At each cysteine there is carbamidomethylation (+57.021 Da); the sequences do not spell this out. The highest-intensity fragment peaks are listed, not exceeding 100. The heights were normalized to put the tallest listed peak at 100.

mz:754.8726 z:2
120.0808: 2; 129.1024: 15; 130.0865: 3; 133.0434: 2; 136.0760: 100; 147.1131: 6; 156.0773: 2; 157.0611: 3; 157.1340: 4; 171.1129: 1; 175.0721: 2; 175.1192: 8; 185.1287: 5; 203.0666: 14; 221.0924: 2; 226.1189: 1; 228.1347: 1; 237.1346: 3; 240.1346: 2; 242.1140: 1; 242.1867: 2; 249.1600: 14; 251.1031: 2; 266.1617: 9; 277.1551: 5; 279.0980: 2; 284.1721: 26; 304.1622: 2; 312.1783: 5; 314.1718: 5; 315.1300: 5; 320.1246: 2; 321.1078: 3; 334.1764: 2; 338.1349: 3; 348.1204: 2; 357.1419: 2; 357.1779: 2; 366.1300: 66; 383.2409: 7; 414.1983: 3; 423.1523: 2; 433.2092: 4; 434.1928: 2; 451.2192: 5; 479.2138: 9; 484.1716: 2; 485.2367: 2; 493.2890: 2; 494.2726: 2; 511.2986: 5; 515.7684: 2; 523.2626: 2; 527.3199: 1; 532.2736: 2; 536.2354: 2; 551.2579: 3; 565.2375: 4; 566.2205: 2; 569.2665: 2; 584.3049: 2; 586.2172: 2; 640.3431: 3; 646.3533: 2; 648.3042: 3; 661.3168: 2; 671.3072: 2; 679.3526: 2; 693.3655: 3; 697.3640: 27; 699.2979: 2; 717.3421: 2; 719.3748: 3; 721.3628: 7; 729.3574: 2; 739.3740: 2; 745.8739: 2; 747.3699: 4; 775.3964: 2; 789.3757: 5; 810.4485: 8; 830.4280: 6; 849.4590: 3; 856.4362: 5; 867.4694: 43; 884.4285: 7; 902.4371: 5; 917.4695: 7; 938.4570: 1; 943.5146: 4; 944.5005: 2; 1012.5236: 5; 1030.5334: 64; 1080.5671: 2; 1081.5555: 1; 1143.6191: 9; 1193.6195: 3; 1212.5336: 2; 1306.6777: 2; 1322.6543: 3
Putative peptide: SDYIYGIGEQVHK
How sure: 0.99
Next best: -
PTMs: none | Calculated monoisotopic mass: 1507.7307 Da | Mass error: -0.0 ppm | Explained intensity: 75% | Cleavages seen: 11 of 12 | Protein: Sucrase-isomaltase, intestinal (SI, P14410) | Position in protein: 235-247 | Organism: Homo sapiens | Precursor neutral mass: 1507.731 Da | Residues the ladder does not order: S1-D2
Ions assigned:
| m/z | ion |
|---|---|
| 136.0760 | imm(Y) |
| 366.1300 | b3 |
| 1030.5334 | y9 |
| 867.4694 | y8 |
| 697.3640 | y6 |
| 284.1721 | y2 |
| 129.1024 | y1-18 |
| 203.0666 | b2 |
| 249.1600 | internal YI-28 |
| 1143.6191 | y10 |
| 266.1617 | y2-18 |
| 479.2138 | b4 |
| 810.4485 | y7 |
| 383.2409 | y3 |
| 147.1131 | y1 |
| 315.1300 | internal GEQ |
| 511.2986 | y4 |
| 1012.5236 | y9-18 |
| 451.2192 | a4 |
| 277.1551 | internal YI |
| 338.1349 | a3 |
| 849.4590 | y8-18 |
| 640.3431 | y5 |
| 130.0865 | y1-17 |
| 414.1983 | internal GEQV |
| 237.1346 | internal VH |
| 334.1764 | internal IYG |
| 279.0980 | internal DY |
| 515.7684 | y9^2+ |
| 699.2979 | b6 |
| 175.0721 | a2 |
| 348.1204 | b3-18 |
| 251.1031 | internal DY-28 |
| 679.3526 | y6-18 |
| 494.2726 | y4-17 |
| 745.8739 | parent-18^2+ |
| 221.0924 | internal YG |
| 671.3072 | a6 |
| 357.1779 | internal EQV |
| 1306.6777 | y11 |
| 493.2890 | y4-18 |
| 171.1129 | internal GI |
| 228.1347 | internal QV |

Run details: The sample under study is from Homo sapiens. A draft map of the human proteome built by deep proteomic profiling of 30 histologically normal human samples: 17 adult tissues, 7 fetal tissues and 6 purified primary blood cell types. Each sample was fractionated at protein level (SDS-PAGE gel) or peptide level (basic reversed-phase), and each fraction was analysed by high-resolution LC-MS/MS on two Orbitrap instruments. Conditions of this sample: clinical group: histologically normal; time: fetal; material: gut; extract: basic reversed-phase peptide fractionation; method: basic reversed-phase fractionation, LTQ Orbitrap Elite; fraction: 05. Fragmentation | HCD.